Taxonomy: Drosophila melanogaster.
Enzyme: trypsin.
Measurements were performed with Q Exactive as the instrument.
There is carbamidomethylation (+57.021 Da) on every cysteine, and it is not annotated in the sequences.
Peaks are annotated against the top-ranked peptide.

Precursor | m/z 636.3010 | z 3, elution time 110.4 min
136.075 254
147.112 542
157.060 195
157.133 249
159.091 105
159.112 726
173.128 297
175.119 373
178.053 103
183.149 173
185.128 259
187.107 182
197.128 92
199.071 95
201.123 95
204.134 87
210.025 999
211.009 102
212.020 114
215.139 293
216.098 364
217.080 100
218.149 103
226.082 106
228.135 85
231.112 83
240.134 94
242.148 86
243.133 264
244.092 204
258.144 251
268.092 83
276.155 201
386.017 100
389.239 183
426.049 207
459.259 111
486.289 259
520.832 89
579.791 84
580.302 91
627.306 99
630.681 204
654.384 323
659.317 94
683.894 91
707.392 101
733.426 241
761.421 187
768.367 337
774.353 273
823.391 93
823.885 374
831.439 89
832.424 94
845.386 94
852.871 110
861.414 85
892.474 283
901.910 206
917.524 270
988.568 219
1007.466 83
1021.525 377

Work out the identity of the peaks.
147.112 -> y1 +K, 276.155 -> y2 +E, 389.239 -> y3 +L, 892.474 -> y7, 1021.525 -> y8 +E, 579.791 -> y9(2+) +H, 768.367 -> y12(2+) +FET, 244.092 -> b2 +NE, 258.144 -> y2-H2O, 823.391 -> y13-H2O(2+), 823.885 -> y13-NH3(2+), 226.082 -> b2-H2O, 216.098 -> a2

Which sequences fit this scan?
{"NEQFETHEFDLQLEK": 0.99}

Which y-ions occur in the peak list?
y1, y2, y3, y7, y8, y9 and y12.

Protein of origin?
Exocyst complex component 1 (Sec3, Q9VVG4), residues 88 to 102.